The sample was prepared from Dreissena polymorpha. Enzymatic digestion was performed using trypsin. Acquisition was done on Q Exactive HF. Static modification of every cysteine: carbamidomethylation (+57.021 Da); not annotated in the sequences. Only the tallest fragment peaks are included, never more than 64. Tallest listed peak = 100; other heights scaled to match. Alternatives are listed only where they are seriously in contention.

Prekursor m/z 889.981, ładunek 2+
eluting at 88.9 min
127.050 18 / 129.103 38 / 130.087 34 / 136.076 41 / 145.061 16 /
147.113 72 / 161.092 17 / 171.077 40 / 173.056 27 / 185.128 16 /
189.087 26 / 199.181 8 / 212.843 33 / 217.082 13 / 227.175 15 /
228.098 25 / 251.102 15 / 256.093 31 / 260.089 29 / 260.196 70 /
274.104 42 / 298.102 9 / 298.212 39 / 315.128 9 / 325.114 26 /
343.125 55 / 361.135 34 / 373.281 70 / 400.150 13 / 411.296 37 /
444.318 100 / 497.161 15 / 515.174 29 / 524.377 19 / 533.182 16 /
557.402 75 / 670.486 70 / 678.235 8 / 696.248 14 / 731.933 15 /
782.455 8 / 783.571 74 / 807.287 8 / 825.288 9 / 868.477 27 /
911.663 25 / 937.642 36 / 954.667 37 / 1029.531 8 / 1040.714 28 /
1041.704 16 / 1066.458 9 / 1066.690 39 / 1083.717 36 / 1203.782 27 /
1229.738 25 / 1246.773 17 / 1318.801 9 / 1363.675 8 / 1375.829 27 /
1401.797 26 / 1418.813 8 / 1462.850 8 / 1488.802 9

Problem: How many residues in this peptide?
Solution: The peptide has 16 residues.

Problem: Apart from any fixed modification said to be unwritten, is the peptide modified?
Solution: Yes, the peptide carries carbamylation on K9.

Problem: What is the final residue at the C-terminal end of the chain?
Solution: Residue: lysine (K).

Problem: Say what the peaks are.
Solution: y4 (444.32); y5 (557.40); y7 (783.57); y1 (147.11); y2 (260.20); y3 (373.28); y6 (670.49); b4-H2O (343.13); b3 (274.10); immonium Y (136.08); int TS-H2O (171.08); y9-NH3 (1066.69); int LLA (298.21); y1-H2O (129.10); y8 (954.67); int LLLA (411.30); y9 (1083.72); y8-NH3 (937.64); b4 (361.14); y1-NH3 (130.09); b3-H2O (256.09); int SGD (260.09); b6-H2O (515.17); b2 (173.06); y12-NH3 (1401.80); int TS (189.09); y10-NH3 (1229.74); y10 (1246.77); int TS-CO (161.09); b6 (533.18); int LA (185.13); a2 (145.06); int LL (227.18); b7 (696.25); b5-H2O (400.15); int DT (217.08); b8 (825.29); int LL-CO (199.18); b8-H2O (807.29); b7-H2O (678.24); y12 (1418.81)

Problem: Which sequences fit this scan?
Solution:
  GDTSGDYEK(+43.01)LLLALIK | 90%